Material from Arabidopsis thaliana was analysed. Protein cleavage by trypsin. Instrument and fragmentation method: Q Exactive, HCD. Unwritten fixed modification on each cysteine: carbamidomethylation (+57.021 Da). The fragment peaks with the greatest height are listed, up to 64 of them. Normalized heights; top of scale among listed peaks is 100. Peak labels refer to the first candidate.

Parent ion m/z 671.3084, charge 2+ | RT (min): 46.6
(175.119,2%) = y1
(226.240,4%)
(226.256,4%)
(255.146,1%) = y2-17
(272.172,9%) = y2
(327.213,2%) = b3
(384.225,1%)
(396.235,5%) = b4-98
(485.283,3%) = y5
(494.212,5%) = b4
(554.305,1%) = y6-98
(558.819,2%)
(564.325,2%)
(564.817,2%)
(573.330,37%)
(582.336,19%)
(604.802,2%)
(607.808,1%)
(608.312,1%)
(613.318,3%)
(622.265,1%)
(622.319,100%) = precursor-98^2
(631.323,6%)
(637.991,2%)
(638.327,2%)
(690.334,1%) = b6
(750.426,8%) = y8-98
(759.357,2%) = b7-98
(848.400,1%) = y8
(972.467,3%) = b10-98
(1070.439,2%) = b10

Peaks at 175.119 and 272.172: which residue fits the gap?
The distance between the peaks is 97.053, which fits the residue mass of proline (P), 97.053.

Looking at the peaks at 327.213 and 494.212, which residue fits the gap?
Between the peaks lies a gap of 166.999, matching serine (S) with phosphorylation, for which the residue mass is 166.998.

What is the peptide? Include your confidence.
GLRS[Phospho]PVS[Phospho]GGVPR
Posterior probability: 99%
Lower-ranked matches: none

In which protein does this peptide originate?
ATP-dependent helicase BRM (BRM, Q6EVK6), residues 2134 to 2145 (not unique: other genes encoding it, 3).